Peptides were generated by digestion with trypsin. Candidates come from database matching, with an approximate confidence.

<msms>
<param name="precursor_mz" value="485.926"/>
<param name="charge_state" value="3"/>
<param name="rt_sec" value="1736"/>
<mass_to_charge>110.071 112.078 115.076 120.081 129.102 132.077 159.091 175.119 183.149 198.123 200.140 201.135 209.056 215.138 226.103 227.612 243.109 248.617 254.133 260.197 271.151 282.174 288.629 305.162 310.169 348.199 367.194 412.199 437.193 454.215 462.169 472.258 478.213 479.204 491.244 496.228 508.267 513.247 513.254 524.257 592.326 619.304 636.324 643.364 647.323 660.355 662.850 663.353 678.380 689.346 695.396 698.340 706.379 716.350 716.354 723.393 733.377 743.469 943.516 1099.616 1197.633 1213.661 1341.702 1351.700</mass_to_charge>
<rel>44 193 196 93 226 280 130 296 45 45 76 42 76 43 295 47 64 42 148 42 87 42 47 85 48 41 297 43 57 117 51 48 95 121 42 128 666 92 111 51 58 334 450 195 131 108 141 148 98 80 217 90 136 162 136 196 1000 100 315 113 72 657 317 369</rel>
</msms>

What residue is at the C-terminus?
R, arginine.

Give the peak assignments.
y1 +R 175.12
y3 +WF 508.27
y4 +Q 636.32
y5 +P 733.38
y5²⁺ 367.19
y7 +PL 943.52
y7²⁺ 472.26
y8 +R 1099.62
y9 +N 1213.66
b2 +NQ 243.11
b4 +NR 513.25
b6 +PL 723.39
y2-NH3 305.16
y3-NH3 491.24
y4-NH3 619.30
y5-NH3 716.35
y10-NH3²⁺ 662.85
b4-NH3 496.23
b4-NH3²⁺ 248.62
a6 695.40
NR internal 271.15
PQW internal 412.20
immonium F 120.08
immonium W 159.09
y10-NH3²⁺ 13C 663.35

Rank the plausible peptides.
NQNRPLPQWFR - secure, 99%

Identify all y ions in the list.
y1, y3, y4, y5, y7, y8 and y9.

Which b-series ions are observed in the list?
b2, b4 and b6.